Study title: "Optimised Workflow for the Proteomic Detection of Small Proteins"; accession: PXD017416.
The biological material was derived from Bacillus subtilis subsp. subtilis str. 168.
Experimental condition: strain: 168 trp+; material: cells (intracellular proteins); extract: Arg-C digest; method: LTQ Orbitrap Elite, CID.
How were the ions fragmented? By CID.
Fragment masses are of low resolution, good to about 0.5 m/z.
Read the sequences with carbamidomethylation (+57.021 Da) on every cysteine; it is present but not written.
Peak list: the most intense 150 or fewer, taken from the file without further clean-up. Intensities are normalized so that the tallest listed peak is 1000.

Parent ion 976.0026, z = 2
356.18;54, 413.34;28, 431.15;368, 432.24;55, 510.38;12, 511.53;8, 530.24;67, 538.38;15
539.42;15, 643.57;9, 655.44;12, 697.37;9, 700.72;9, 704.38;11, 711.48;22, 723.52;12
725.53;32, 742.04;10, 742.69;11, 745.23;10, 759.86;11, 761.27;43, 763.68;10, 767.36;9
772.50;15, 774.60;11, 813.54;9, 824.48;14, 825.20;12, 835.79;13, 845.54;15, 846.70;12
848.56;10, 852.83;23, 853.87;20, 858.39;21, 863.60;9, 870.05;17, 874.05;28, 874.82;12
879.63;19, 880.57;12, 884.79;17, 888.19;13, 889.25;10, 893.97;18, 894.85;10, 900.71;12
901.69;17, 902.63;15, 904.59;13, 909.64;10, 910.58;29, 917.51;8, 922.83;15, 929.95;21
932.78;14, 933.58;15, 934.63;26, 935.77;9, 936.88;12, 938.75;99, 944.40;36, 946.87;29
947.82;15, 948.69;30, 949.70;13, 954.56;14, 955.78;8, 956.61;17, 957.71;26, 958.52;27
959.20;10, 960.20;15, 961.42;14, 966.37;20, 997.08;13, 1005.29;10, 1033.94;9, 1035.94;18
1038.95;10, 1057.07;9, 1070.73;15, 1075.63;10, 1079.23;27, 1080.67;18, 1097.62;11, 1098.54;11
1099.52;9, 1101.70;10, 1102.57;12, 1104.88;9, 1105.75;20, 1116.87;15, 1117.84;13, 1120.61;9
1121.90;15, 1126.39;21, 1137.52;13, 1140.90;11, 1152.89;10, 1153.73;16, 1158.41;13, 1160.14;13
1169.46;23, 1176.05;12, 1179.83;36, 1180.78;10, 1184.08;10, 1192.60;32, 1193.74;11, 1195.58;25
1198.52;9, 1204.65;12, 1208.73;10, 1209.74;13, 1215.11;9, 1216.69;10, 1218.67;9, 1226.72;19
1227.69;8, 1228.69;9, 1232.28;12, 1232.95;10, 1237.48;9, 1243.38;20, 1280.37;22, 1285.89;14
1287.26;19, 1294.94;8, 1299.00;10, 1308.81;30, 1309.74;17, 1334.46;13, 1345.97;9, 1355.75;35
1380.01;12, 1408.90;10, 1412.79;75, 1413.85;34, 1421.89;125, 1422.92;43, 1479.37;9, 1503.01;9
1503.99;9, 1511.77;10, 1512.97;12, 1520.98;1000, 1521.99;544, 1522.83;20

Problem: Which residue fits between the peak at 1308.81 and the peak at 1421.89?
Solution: The residue matching the gap of 113.08 is leucine or isoleucine (L/I), residue mass 113.08.

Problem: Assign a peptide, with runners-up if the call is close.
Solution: LVLNVGYSHPVEIVPEEG
Probability correct: 0.99
Runners-up: -

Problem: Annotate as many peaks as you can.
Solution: 431.15 is y4+, 530.24 is y5+, 1105.75 is y10+, 1192.60 is y11+, 1355.75 is y12+, 1412.79 is y13+, 1179.83 is b11+, 1308.81 is b12+, 1421.89 is b13+, 711.48 is b13++, 1520.98 is b14+, 874.05 is b16++, 938.75 is b17++, 413.34 is y4-H2O+, 910.58 is y17-H2O++, 432.24 is y4+ iso1, 1180.78 is b11+ iso1, 1193.74 is y11+ iso1, 1309.74 is b12+ iso1, 1413.85 is y13+ iso1, 1422.92 is b13+ iso1, 1521.99 is b14+ iso1

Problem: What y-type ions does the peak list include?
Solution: y4, y5, y10, y11, y12 and y13.

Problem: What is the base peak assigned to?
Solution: m/z 1520.98: b14+, the first 14 residues (LVLNVGYSHPVEIV), charge 1+.